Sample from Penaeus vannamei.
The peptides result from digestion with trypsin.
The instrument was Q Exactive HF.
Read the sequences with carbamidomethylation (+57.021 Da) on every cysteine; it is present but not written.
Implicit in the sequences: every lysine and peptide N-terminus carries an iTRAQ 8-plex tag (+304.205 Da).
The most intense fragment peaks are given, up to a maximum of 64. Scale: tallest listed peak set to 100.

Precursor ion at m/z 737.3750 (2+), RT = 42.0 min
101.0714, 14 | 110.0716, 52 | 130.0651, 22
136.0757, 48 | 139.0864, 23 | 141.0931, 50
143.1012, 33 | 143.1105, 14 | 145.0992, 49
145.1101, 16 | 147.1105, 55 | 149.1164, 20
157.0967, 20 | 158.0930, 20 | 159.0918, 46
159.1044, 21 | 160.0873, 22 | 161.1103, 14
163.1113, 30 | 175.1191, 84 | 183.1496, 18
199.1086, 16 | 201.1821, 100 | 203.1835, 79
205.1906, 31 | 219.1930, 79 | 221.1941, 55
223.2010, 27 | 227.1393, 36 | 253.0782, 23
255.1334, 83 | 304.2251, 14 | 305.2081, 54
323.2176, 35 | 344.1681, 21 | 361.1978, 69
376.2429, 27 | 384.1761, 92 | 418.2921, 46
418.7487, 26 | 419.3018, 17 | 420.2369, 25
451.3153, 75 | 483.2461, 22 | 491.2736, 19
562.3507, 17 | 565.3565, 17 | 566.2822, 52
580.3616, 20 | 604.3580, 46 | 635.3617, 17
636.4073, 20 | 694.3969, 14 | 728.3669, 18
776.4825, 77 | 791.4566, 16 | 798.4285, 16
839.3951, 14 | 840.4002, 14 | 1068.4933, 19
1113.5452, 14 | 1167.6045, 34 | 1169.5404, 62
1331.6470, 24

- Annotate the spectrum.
  175.1191 y1 +R
361.1978 y2 +W
839.3951 y5 +YWE
1068.4933 y7 +TQ
635.3617 b3 +TTQ
798.4285 b4 +Y
1113.5452 b6 +WE
158.0930 y1-NH3
344.1681 y2-NH3
728.3669 precursor-H2O 2+
101.0714 immonium Q
136.0757 immonium Y
159.0918 immonium W
840.4002 y5 isotope

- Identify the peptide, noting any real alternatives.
  - TTQYWEWR, confident, 98%

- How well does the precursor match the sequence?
  The m/z should be 737.3750 in theory, so the error is 0.0 ppm.

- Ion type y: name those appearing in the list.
  y1, y2, y5 and y7.